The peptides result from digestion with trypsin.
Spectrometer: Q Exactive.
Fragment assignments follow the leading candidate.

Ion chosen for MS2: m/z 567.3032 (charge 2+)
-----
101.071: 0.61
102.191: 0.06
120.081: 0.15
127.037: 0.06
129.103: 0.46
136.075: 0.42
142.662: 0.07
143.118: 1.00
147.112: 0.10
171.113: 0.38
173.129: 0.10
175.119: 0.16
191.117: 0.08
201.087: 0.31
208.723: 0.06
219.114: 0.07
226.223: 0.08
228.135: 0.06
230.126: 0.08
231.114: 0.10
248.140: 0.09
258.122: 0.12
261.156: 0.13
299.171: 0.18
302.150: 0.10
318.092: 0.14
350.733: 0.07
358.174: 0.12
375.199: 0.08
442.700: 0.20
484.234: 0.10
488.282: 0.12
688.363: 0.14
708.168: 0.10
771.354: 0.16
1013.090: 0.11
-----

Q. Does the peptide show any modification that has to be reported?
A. The answer is no.

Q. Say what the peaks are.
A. {"y1 +K": 147.11, "y2 +N": 261.16, "y3 +N": 375.20, "y4 +L": 488.28, "y6 +AE": 688.36, "b2 +AV": 171.11, "b3 +Q": 299.17, "y1-H2O": 129.10, "y3-NH3": 358.17, "a2": 143.12, "Q immonium": 101.07, "F immonium": 120.08}

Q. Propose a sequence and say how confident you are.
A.
  AVQFAELNNK | 99%

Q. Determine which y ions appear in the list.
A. y1, y2, y3, y4 and y6.

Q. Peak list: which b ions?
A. b2 and b3.

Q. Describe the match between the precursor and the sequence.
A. With a calculated m/z of 567.3011, the error comes to +3.7 ppm.